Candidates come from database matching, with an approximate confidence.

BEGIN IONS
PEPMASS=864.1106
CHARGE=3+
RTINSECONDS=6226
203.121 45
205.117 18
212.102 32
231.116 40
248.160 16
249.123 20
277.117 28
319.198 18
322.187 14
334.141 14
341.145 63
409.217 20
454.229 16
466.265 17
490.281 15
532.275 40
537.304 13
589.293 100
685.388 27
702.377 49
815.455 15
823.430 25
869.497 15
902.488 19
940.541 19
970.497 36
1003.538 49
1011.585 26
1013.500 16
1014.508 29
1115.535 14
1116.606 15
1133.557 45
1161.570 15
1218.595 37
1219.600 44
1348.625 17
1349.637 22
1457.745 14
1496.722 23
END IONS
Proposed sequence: ALHSVSIDFYPNEITSLIGPSGSGK isolated at M+1, low; or ALHSVSIDFYPN(deam)EITSLIGPSGSGK, very low
Protein: Phosphate import ATP-binding protein PstB 1 (pstB1, Q8DU24)
Residues: 20-44
Organism: Streptococcus mutans
Neutral mass: 2589.310 Da (M+1 peak)
Annotated peaks under the best match:
ion	m/z
y6	532.275
y7	589.293
y8	702.377
y9	815.455
y10	902.488
y11	1003.538
y12	1116.606
b3	322.187
b4	409.217
b4 2+	205.117
b8	823.430
b9	970.497
b10	1133.557
b5-H2O	490.281
b10-H2O	1115.535
int(PN)	212.102
int(PNE)	341.145
int(PNEI)	454.229

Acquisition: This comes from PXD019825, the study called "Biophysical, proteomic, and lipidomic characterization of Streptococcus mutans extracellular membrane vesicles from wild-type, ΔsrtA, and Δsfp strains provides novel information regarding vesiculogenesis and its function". The biological source of the sample is Streptococcus mutans serotype C. The sample: material: cytoplasmic membrane; medium: Terleckyj defined medium; genotype: sfp deletion. Proteolysis: trypsin. The measurements were made on Q Exactive HF.